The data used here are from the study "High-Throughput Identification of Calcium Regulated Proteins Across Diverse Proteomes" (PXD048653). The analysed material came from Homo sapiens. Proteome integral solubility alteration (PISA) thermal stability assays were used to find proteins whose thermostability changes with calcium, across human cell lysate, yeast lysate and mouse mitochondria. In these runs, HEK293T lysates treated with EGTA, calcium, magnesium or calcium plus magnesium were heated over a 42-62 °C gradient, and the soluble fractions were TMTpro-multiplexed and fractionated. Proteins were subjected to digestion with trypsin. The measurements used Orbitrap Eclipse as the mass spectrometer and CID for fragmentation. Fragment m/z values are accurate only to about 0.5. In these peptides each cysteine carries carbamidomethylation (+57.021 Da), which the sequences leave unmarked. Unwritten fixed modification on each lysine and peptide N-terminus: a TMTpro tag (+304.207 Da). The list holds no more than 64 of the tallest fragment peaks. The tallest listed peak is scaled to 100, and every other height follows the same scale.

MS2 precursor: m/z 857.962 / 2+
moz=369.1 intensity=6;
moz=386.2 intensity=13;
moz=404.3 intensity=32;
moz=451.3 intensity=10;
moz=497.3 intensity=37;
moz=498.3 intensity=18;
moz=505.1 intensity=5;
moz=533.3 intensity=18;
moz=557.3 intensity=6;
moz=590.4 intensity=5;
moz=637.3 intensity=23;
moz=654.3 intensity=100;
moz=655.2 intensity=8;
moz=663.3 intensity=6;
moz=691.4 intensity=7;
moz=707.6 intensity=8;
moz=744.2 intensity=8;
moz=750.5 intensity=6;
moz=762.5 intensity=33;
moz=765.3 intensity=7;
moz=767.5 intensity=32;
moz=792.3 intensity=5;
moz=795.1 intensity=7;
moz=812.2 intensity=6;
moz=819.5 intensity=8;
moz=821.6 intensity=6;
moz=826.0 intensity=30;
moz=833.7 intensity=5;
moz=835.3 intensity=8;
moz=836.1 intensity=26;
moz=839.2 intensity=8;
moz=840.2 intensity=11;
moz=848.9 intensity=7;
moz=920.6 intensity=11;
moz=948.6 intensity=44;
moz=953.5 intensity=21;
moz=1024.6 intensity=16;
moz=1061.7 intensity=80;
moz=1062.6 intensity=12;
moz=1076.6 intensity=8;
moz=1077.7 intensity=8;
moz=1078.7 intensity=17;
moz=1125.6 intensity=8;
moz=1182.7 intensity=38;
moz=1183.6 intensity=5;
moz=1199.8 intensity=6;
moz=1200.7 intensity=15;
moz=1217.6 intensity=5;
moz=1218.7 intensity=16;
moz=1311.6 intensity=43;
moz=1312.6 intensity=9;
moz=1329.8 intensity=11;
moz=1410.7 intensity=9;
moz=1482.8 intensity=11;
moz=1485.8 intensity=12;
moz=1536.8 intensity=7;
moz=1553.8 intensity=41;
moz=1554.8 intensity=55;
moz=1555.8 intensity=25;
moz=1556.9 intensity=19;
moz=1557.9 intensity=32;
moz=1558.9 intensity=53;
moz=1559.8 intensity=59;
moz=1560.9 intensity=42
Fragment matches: y4-NH3+ at 369.1, y4+ at 386.2, b1+ at 404.3, b2+ at 533.3, y6+ at 557.3, b3+ at 590.4, y7-NH3+ at 637.3, y7+ at 654.3, y7+ 13C at 655.2, a4+ at 663.3, b4+ at 691.4, y8-NH3+ at 750.5, b5+ at 762.5, y8+ at 767.5, prec-H2O++ at 848.9, a6+ at 920.6, b6+ at 948.6, y9+ at 953.5, y10+ at 1024.6, b7+ at 1061.7, b7+ 13C at 1062.6, y11+ at 1125.6, y12+ at 1182.7, y12+ 13C at 1183.6, y13+ at 1311.6, y13+ 13C at 1312.6, b10+ at 1329.8
Call: VEGTAWLPGNPGGR
Est. probability: 0.99
Modified residues: only the fixed ones | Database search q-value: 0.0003 | Source protein: Ataxin-1 (ATXN1, P54253) | Neutral mass: 1713.909 Da | Residues whose order the peaks leave open: G9-N10, P11-R14